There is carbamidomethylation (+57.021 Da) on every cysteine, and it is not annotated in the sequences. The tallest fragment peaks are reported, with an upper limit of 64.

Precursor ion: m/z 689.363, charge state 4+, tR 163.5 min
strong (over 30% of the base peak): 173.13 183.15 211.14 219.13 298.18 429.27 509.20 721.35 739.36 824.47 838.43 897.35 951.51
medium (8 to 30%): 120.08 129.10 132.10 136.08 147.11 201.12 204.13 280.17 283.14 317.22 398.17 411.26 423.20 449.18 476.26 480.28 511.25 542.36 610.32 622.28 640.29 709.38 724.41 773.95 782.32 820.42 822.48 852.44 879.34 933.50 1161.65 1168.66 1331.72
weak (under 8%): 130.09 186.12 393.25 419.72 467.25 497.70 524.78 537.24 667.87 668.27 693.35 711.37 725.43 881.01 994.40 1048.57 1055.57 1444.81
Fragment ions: y1-18 = 129.10; y1-17 = 130.09; immonium Y = 136.08; y1 = 147.11; y2-18 = 186.12; y2 = 204.13; y3 = 317.22; int(PITV) = 411.26; b4 = 423.20; b9^2 = 449.18; y4 = 480.28; b10^2 = 497.70; b5 = 537.24; y11^2 = 667.87; b20^3 = 721.35; y12^2 = 724.41; y13^2 = 773.95; b8 = 782.32; y14^2 = 824.47; b9-18 = 879.34; y15^2 = 881.01; b9 = 897.35; b10 = 994.40
Rank 1: DGLHNMGGDPITVIDEIRDLLYIGK
Posterior probability: 90%
Elemental formula: C121H196N32O39S | Matched intensity: 28% | Cleavages seen: 14 of 24 | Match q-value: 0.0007 | Precursor neutral mass: 2753.423 Da | Peptide ends: one end was not made by the enzyme

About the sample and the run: Taxon: Homo sapiens. Recorded for this sample: material: L-PRF conditioned medium; extract: conditioned medium, 3 kDa ultrafiltration. Peptides were produced with trypsin as the protease. Acquisition details: instrument LTQ Orbitrap Elite, fragmentation HCD.